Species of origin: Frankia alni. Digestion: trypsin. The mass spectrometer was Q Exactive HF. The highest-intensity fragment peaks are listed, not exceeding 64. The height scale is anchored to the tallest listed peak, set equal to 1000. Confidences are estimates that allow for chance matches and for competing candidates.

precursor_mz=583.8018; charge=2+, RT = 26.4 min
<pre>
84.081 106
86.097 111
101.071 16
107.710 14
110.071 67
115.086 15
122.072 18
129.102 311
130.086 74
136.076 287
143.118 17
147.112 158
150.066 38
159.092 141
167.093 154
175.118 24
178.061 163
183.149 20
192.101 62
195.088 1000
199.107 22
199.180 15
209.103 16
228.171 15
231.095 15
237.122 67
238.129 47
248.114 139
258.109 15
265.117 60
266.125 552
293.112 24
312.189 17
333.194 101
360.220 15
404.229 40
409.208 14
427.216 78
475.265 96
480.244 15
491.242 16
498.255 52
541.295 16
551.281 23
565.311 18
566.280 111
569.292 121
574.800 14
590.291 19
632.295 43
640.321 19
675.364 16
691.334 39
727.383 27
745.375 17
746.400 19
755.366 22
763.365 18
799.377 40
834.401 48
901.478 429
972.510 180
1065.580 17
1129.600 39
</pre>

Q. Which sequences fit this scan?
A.
1. GHAPLTDAAWK (prob. 99%)

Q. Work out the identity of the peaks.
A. 147.112 = y1, 333.194 = y2, 404.229 = y3, 475.265 = y4, 590.291 = y5, 691.334 = y6, 901.478 = y8, 972.510 = y9, 195.088 = b2, 266.125 = b3, 763.365 = b8, 834.401 = b9, 129.102 = y1-18, 130.086 = y1-17, 248.114 = b3-18, 167.093 = a2, 238.129 = a3, 574.800 = prec-18^2, 209.103 = int HA, 258.109 = int DAA, 312.189 = int PLT, 427.216 = int PLTD, 498.255 = int PLTDA, 569.292 = int PLTDAA, 84.081 = K-17 immonium, 86.097 = L/I immonium, 110.071 = H immonium, 159.092 = W immonium

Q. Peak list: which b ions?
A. b2, b3, b8 and b9.